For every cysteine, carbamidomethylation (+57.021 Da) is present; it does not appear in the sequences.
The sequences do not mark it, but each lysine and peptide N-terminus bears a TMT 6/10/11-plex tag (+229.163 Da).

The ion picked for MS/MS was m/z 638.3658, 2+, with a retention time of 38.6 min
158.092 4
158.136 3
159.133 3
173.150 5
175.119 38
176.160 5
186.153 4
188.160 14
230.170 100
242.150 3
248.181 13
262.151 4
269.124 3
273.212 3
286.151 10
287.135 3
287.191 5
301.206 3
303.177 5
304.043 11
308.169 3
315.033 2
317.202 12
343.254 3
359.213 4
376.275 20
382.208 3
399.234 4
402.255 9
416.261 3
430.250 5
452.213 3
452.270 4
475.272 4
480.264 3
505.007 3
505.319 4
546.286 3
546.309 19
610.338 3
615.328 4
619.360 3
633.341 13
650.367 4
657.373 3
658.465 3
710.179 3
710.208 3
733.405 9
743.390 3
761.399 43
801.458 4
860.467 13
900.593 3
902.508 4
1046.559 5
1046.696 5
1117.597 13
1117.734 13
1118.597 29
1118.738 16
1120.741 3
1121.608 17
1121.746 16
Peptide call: GSTASQVLQR
Chance of being right: 99%
Elemental formula: C50[13C]4H95N16[15N]O18
Calculated monoisotopic mass: 1274.7146 Da
Mass error: +2.0 ppm
Protein match: Solute carrier family 25 member 3 (Slc25a3, Q8VEM8)
Position in protein: 291-300
Taxon: Mus musculus
Precursor neutral mass: 1274.717 Da
Order taken from the database: none
Marked peaks: y1 at 175.119; y2 at 303.177; y3 at 416.261; y7 at 801.458; y8 at 902.508; b1 at 287.191; b3 at 475.272; b4 at 546.309; b5 at 633.341; b6 at 761.399; b7 at 860.467; y1-NH3 at 158.092; y2-NH3 at 286.151; y3-NH3 at 399.234; b5-H2O at 615.328; b6-H2O at 743.390; a6 at 733.405; int ASQ-H2O at 269.124; int ASQ at 287.135; tag ion at 230.170

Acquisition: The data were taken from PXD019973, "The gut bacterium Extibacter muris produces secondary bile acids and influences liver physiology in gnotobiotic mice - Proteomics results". Organism of origin: Mus musculus. Sample details: material: liver. Proteins were subjected to digestion with trypsin. The measurements were made on Q Exactive HF.